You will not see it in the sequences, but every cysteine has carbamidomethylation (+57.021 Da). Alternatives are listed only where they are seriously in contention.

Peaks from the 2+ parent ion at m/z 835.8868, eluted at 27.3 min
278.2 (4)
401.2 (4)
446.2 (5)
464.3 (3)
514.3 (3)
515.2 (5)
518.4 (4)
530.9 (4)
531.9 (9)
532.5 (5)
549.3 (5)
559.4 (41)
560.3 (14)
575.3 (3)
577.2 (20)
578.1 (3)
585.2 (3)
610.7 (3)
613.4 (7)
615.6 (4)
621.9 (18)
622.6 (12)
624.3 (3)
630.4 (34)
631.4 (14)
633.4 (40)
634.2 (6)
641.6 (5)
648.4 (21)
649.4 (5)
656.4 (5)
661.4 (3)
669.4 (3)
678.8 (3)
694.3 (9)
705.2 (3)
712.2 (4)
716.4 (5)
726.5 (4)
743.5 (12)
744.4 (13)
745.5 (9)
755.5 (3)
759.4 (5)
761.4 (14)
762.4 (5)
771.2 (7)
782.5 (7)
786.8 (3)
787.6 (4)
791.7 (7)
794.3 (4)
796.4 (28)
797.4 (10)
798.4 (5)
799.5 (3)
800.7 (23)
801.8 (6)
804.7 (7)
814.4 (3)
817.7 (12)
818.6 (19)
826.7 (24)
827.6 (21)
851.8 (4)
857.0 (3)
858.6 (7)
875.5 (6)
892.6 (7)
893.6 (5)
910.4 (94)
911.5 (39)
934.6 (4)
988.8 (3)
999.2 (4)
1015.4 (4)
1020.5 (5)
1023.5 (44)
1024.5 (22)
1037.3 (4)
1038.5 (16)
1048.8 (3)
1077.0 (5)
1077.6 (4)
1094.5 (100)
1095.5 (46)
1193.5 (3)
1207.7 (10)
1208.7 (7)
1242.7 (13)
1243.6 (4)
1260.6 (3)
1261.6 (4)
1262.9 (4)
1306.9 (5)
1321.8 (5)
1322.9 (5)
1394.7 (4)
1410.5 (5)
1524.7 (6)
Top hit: EGYNIAINYN[Deamidated]GNAEK, probability 0.95
PTMs: deamidation on N10
Elemental formula: C72H107N19O27
Mass error: +0.4 ppm
Matched intensity: 62%
Residues the ladder does not order: E1-Y3, G11-E14
Assignments: 446.2 (b4-18), 464.3 (b4), 518.4 (y5), 549.3 (a5), 559.4 (b5-18), 577.2 (b5), 578.1 (b5 M+1), 630.4 (b6-18), 633.4 (y6), 634.2 (y6 M+1), 648.4 (b6), 649.4 (b6 M+1), 661.4 (y12^2+), 744.4 (b7-17), 761.4 (b7), 762.4 (b7 M+1), 796.4 (y7), 797.4 (y7 M+1), 826.7 (p-18^2+), 875.5 (b8), 910.4 (y8), 911.5 (y8 M+1), 1020.5 (b9-18), 1023.5 (y9), 1024.5 (y9 M+1), 1038.5 (b9), 1094.5 (y10), 1095.5 (y10 M+1), 1193.5 (b11-17), 1207.7 (y11), 1208.7 (y11 M+1), 1321.8 (y12), 1322.9 (y12 M+1), 1524.7 (b14)

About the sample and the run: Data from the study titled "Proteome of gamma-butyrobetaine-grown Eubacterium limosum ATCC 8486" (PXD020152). Organism(s): Eubacterium limosum. The sample: strain: ATCC 8486; genome: CP019962.1; material: cells; treatment: gamma-butyrobetaine as growth substrate; dose: 50 mM; medium: defined anaerobic low salt medium. Enzymatic digestion was performed using trypsin. Instrument: Orbitrap Fusion. MS2 resolution: low (0.5 m/z tolerance).